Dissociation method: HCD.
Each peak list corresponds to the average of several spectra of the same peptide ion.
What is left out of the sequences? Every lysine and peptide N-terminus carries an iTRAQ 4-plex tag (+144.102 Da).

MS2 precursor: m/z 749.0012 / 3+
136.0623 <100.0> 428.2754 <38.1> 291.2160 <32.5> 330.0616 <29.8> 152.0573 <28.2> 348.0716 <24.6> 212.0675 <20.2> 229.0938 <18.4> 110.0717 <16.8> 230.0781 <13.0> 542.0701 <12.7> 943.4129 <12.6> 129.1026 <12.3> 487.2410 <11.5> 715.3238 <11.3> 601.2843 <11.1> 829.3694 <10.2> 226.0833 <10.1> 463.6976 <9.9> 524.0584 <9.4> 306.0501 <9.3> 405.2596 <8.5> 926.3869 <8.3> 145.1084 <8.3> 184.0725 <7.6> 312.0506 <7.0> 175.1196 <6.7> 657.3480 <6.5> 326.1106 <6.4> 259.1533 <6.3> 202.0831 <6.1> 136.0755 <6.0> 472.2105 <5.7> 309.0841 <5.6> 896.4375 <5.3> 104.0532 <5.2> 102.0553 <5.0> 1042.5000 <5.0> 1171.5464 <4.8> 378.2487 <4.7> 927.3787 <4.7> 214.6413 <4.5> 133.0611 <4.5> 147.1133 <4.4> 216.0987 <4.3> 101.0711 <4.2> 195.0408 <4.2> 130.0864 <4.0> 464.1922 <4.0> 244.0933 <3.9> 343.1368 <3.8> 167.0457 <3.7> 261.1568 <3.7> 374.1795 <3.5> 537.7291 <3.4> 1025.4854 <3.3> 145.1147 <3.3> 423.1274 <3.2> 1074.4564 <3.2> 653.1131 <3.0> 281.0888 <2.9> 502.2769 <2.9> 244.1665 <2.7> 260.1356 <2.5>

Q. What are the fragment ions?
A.
* 291.2160 = y1
* 428.2754 = y2
* 214.6413 = y2++
* 657.3480 = y4
* 1042.5000 = y7
* 1171.5464 = y8
* 259.1533 = b1
* 487.2410 = b3
* 601.2843 = b4
* 715.3238 = b5
* 829.3694 = b6
* 943.4129 = b7
* 1074.4564 = b8
* 896.4375 = y6-NH3
* 1025.4854 = y7-NH3
* 926.3869 = b7-NH3
* 343.1368 = internal NNN
* 101.0711 = Imm-Q
* 102.0553 = Imm-E
* 104.0532 = Imm-M
* 110.0717 = Imm-H
* 145.1084 = whole tag
* 927.3787 = b7-NH3 isotope

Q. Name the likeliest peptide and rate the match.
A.
* NNNNNNNMEEQQNDHK (confident, 99%)

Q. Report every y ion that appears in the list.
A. y1, y2, y4, y7 and y8.

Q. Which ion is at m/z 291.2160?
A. m/z 291.2160 is labelled y1, which refers to the last residue (K), charge 1+.

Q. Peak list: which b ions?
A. b1, b3, b4, b5, b6, b7 and b8.